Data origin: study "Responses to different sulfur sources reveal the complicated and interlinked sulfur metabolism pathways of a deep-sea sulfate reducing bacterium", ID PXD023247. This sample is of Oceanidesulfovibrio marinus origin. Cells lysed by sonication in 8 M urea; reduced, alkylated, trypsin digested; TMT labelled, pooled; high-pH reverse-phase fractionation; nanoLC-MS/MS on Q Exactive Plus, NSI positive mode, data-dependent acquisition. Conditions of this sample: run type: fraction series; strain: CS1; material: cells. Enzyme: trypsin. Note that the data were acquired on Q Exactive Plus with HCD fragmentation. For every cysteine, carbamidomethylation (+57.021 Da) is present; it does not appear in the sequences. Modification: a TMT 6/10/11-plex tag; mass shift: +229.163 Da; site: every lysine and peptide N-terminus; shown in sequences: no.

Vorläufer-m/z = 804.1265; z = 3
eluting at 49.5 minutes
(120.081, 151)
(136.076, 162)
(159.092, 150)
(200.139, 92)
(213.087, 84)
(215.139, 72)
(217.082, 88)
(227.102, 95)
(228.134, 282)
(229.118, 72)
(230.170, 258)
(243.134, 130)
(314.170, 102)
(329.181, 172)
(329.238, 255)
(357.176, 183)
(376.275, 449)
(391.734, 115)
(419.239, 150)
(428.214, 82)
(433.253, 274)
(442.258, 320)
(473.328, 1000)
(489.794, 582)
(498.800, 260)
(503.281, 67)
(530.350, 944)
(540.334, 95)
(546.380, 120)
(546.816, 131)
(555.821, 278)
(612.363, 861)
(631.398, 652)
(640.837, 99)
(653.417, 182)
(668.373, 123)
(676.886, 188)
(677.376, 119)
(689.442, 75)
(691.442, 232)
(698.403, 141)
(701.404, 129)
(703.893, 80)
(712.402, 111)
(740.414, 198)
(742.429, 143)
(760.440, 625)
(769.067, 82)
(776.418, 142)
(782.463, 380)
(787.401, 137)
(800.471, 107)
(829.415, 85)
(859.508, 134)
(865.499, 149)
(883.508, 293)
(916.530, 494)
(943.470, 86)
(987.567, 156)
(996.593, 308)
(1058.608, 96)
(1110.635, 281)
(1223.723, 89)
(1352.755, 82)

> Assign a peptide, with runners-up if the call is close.
1. VPNIETLNLEAAGVETGPK 0.99

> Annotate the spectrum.
  200.139 NI-CO internal
  215.139 TL internal
  228.134 NI internal
  229.118 VE internal
  230.170 cleaved tag
  243.134 IE internal
  314.170 LEA internal
  329.181 TLN internal
  329.238 b1
  357.176 NIE internal
  376.275 y1
  428.214 NLEA internal
  473.328 y2
  530.350 y3
  540.334 b3
  631.398 y4
  653.417 b4
  742.429 y5-H2O
  760.440 y5
  782.463 b5
  859.508 y6
  865.499 b6-H2O
  883.508 b6
  916.530 y7
  987.567 y8
  996.593 b7
  1058.608 y9
  1110.635 b8
  1223.723 b9
  1352.755 b10

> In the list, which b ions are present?
b1, b3, b4, b5, b6, b7, b8, b9 and b10.

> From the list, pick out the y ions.
y1, y2, y3, y4, y5, y6, y7, y8 and y9.